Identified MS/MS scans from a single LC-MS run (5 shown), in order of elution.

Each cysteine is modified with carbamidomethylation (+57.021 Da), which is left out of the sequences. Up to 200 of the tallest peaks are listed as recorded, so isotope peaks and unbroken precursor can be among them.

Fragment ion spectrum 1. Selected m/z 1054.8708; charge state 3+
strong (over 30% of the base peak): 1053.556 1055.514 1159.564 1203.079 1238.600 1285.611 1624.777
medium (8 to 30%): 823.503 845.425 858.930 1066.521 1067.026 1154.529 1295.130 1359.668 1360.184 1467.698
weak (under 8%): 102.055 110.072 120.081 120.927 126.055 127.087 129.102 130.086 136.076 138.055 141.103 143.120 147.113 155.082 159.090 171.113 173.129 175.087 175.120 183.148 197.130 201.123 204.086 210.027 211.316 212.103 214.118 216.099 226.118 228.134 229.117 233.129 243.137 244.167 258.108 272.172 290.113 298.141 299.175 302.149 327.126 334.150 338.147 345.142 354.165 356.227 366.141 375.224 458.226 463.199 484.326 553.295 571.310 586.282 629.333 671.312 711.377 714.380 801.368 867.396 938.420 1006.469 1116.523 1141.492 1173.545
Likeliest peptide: LLSQELASSVNSVDMARPQTSSFPAPSRPS via the M+3 peak
Confidence: 0.90
Could also be: none close
Modified residues: none
Protein: Ras family domain-containing protein (BN1205_002720, B6KHC8)
Protein positions: 742-771
Measured neutral mass: 3161.591 Da (M+3 peak)
Residues whose order the peaks leave open: L1-Q4, S9-V10, N11-D14, M15-F23, P24-S30
Assigned peaks:
1238.600 y24++
1203.079 y23++
1159.564 y22++
1295.130 y25++
1359.668 y26++
858.930 y16++
1067.026 y20++ 13C
1066.521 y20++
711.377 y7+
1116.523 y11-NH3+
458.226 LSQE internal
553.295 b5-H2O+
345.142 SQE internal
571.310 b5+
226.118 PQ internal
216.099 SQ internal
258.108 QE internal
201.123 LS internal
120.081 imm F
214.118 VN internal
173.129 LS-CO internal
102.055 imm E

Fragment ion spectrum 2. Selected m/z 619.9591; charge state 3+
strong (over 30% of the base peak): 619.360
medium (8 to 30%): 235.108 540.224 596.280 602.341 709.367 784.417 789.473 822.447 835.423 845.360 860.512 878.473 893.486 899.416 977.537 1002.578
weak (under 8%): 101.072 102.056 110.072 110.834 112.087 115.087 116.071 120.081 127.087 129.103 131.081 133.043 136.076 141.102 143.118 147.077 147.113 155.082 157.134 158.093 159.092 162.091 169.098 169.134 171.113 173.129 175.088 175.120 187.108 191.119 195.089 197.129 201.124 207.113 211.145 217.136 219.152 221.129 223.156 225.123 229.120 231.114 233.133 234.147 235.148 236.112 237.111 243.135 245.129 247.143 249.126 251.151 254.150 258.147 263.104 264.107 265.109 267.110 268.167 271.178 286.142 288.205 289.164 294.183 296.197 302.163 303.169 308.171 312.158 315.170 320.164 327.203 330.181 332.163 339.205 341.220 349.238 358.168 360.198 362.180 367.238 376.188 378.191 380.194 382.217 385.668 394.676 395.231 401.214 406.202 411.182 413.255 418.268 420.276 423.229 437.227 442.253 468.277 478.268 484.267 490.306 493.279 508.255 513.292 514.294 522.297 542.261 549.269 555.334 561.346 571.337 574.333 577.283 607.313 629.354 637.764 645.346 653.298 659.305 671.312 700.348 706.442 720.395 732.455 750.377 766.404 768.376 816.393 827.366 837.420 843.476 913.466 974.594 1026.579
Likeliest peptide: HLCEFTGLDLEM(+15.99)TFK via the M+1 peak
Confidence: 0.99
Could also be: none close
Modified residues: oxidation on M12
Protein: aspartate--tRNA ligase (BN1205_046930, V4ZGI5)
Protein positions: 550-564
Measured neutral mass: 1856.855 Da (M+1 peak)
Residues whose order the peaks leave open: H1-L2, F5-T6, D9-L10
Assigned peaks:
835.423 y7-CH4SO+
845.360 b7+
899.416 y7+
540.224 b4+
671.312 y5+
607.313 y5-CH4SO+
120.081 imm F
478.268 y4-CH4SO+
577.283 y10-NH3++
542.261 y4+
720.395 y6-CH4SO+
385.668 b6-H2O++
827.366 b7-H2O+
129.103 y1-H2O+
653.298 y5-H2O+
147.113 y1+
411.182 b3+
251.151 b2+
110.072 imm H
294.183 y2+
394.676 b6++
395.231 y3+
223.156 a2+
102.056 imm E
133.043 imm C(cam)

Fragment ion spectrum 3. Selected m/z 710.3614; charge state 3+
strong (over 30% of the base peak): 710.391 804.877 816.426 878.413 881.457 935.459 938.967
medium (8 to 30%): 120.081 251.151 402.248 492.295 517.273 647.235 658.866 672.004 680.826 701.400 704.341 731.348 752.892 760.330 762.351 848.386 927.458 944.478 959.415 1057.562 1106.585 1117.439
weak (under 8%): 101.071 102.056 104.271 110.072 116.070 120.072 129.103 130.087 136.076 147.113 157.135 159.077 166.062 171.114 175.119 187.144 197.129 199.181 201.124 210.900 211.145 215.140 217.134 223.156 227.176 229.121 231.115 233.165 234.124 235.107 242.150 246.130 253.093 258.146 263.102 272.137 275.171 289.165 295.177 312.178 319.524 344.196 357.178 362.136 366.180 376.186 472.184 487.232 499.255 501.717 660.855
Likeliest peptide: LHDQELAQLLQDALDINR and an aluminium ion in place of three protons (+23.958 Da), position not fixed by the fragments
Confidence: 0.90
Could also be: none close
Protein: 2-oxoglutarate dehydrogenase, mitochondrial (BN1205_103920, A0A125YTY5)
Protein positions: 1083-1100
Measured neutral mass: 2128.062 Da
Assigned peaks:
816.426 y7+
701.400 y6+
944.478 y8+
959.415 b8+
927.458 y8-NH3+
402.248 y3+
1057.562 y9+
647.235 b5+
760.330 b6+
517.273 y4+
704.341 prec-H2O+++
251.151 b2+
175.119 y1+
499.255 y4-H2O+
289.165 y2+
272.137 y2-NH3+
110.072 imm H
366.180 b3+
357.178 LQD internal
223.156 a2+
101.071 imm Q

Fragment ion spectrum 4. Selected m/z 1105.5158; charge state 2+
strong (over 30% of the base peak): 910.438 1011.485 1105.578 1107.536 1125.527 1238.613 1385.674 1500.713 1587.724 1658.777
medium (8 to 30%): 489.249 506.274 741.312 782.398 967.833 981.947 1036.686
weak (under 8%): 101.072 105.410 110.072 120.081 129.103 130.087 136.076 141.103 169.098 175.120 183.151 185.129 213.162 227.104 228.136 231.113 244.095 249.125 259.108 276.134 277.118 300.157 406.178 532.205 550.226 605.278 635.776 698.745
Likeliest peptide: EFFQASDFLNTGAFEW(+31.99)LR
Confidence: 0.85
Could also be: none close
Modified residues: dioxidation on W16
Protein: DNA replication licensing factor MCM6 (BN1205_069990, A0A125YGJ7)
Protein positions: 412-429
Measured neutral mass: 2209.017 Da
Residues whose order the peaks leave open: E1-F2, F3-Q4, G12-E15, W16-L17
Assigned peaks:
1658.777 y14+
1587.724 y13+
1125.527 y9+
1385.674 y11+
1500.713 y12+
1238.613 y10+
1107.536 y9-H2O+
1011.485 y8+
910.438 y7+
489.249 y3-NH3+
506.274 y3+
605.278 b5-H2O+
276.134 FQ internal
120.081 imm F
249.125 a2+
277.118 b2+
406.178 b3-H2O+
259.108 b2-H2O+
175.120 y1+
228.136 LN internal
101.072 imm Q

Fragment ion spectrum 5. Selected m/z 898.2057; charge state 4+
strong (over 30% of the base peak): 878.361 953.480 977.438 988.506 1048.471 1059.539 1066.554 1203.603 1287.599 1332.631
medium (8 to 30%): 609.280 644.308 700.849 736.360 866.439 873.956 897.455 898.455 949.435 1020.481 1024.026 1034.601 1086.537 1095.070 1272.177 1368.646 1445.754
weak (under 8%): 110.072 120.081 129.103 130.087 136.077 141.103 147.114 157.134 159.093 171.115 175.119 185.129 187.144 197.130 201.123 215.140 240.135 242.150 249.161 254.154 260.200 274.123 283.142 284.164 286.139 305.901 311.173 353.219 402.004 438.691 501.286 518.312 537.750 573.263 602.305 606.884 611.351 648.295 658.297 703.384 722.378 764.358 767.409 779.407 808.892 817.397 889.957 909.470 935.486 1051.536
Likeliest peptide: SREEDFGGVAPAALAAAASALSTLEHLSSSSSPFVR via the M+1 peak
Confidence: 0.99
Could also be: none close
Modified residues: none
Protein: Vacuolar sorting protein 9 (Vps9) domain-containing protein (BN1205_025370, B6KJB2)
Protein positions: 1216-1251
Measured neutral mass: 3588.794 Da (M+1 peak)
Residues whose order the peaks leave open: S1-G8, A18-S19, S22-T23, P33-V35
Assigned peaks:
1048.471 b10+
953.480 y9+
1203.603 y11+
977.438 b9+
1059.539 y21++
1066.554 y10+
988.506 y19++
1287.599 b13+
1332.631 y12+
878.361 b8+
1024.026 y20++
1095.070 y22++
1020.481 a10+
873.956 y16++
644.308 b13++
1445.754 y13+
866.439 y8+
736.360 b15++
700.849 b14++
949.435 a9+
1086.537 y22-NH3++
909.470 y17++
779.407 y7+
817.397 y15++
240.135 APA internal
808.892 y15-NH3++
602.305 y11++
573.263 b11++
518.312 y4+
501.286 y4-NH3+
353.219 PAAL internal
120.081 imm F
311.173 APAA internal
201.123 LS internal
175.119 y1+
187.144 TL-CO internal
215.140 TL internal
185.129 AL internal
157.134 AL-CO internal
197.130 TL-H2O internal
171.115 VA internal
110.072 imm H

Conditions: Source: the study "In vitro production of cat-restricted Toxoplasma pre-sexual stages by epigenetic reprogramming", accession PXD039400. Species in the dataset: Homo sapiens and Toxoplasma gondii RH. Infected human fibroblasts were lysed in cell lysis buffer. Proteins were stacked on a NuPAGE gel and digested in-gel with trypsin. NanoLC-MS/MS used a 200 cm µPAC column, a 360-min gradient and a Q Exactive HF. The sample: strain: RH AP2XII-1 mAID / AP2XI-2 mAID; material: infected human foreskin fibroblast cells; genotype: AP2XII-1 and AP2XI-2 conditional double knockdown (auxin-inducible degron); treatment: indole-3-acetic acid (AP2 depletion); time: 48 h; medium: DMEM with 10% fetal bovine serum. Digestion of the proteins employed trypsin. Instrument | Q Exactive HF.